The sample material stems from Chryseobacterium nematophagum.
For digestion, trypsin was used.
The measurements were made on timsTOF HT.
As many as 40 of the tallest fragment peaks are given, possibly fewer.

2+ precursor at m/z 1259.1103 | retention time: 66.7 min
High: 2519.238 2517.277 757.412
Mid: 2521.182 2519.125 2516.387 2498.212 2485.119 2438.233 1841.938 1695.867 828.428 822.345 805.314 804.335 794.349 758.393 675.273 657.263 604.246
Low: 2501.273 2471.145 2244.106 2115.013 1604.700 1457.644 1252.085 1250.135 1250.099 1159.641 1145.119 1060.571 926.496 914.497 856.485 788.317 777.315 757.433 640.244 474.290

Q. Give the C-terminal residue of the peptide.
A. Lysine (K).

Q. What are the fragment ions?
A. y4 474.290, y7 +PAD 757.412, y8 +V 856.485, y10 +FG 1060.571, y11 +V 1159.641, y15 1695.867, y19 2115.013, y20 +E 2244.106, b5 604.246, b6 +A 675.273, b7 +F 822.345, b12 1457.644, b13 +F 1604.700, b6-H2O 657.263, b7-H2O 804.335, b7-NH3 805.314, a7 794.349, prec-H2O²⁺ 1250.099

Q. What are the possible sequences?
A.
1) SWENSAFPYQ[Deamidated]FVFGVPADDVIK 0.95

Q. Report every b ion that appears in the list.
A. b5, b6, b7, b12 and b13.

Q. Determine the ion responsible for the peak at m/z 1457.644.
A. You are looking at b12 at m/z 1457.644, which corresponds to the first 12 residues (SWENSAFPYQFV), charge 1+.